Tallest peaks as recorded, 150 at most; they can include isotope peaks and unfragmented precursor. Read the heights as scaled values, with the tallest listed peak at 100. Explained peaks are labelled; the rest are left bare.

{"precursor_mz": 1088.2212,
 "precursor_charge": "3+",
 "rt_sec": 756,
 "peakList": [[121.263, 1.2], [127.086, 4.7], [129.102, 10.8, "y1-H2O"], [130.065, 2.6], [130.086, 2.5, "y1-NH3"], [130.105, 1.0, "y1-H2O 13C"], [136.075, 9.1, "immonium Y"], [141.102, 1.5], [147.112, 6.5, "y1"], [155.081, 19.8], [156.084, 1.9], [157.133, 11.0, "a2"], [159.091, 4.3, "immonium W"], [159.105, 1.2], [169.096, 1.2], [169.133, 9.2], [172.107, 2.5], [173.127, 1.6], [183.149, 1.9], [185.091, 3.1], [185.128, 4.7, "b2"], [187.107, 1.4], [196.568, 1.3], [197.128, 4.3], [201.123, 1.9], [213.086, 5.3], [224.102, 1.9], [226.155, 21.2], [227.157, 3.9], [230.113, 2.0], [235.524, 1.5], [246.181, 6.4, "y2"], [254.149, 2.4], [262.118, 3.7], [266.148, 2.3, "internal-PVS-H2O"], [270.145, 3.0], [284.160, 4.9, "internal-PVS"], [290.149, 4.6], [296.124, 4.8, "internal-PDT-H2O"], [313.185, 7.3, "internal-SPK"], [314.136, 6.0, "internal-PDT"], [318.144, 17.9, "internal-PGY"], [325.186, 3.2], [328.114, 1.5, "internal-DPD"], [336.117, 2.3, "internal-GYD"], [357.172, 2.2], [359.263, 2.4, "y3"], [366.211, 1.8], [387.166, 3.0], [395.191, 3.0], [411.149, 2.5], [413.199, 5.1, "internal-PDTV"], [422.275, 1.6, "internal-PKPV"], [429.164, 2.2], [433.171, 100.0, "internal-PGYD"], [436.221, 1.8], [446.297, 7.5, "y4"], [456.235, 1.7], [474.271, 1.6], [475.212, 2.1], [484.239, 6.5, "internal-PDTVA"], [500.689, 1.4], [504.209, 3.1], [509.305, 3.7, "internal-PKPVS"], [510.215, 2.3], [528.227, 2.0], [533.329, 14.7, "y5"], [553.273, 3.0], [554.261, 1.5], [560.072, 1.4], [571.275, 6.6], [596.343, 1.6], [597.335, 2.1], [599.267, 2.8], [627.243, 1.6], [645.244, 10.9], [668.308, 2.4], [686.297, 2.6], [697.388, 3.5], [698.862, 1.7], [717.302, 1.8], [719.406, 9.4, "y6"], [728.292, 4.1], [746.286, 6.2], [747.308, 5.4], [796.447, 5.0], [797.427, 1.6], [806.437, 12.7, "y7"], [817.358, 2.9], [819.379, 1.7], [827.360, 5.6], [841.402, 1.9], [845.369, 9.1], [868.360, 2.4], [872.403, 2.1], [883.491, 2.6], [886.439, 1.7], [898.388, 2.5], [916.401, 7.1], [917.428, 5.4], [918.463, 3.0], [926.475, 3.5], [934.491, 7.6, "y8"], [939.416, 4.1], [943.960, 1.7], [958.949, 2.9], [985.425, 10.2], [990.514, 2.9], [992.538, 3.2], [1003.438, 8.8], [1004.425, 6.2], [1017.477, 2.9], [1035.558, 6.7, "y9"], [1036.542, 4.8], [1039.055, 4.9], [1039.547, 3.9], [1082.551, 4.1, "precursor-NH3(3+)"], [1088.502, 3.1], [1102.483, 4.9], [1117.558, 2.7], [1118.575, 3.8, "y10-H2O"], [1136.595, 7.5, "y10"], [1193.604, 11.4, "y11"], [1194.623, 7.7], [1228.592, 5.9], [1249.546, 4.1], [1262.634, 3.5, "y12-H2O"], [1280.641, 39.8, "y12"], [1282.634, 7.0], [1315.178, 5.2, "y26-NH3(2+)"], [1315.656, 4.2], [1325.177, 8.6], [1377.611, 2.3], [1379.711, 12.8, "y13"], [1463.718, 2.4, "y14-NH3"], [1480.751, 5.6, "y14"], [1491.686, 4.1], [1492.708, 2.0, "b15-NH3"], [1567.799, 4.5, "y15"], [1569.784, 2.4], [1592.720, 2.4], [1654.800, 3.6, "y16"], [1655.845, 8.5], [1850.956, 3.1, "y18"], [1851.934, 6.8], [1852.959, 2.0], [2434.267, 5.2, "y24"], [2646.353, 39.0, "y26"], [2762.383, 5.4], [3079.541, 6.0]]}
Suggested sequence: LAPGYDPDTVASPKPVSSTVSGTTQSWSSLVK
Confidence: 99%
Molecular formula: C144H228N36O50 | Share of listed intensity explained: 52% | Backbone bonds with an ion: 20 of 31 | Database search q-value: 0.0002 | Precursor neutral mass: 3261.642 Da | Residues the ladder does not order: L1-A2, P3-D6, P7-D8, T9-K14, P15-V16

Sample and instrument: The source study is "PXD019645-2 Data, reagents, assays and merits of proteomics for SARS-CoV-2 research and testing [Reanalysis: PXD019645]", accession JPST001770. The proteins underwent trypsin digestion. MS/MS acquired on Orbitrap Fusion Lumos.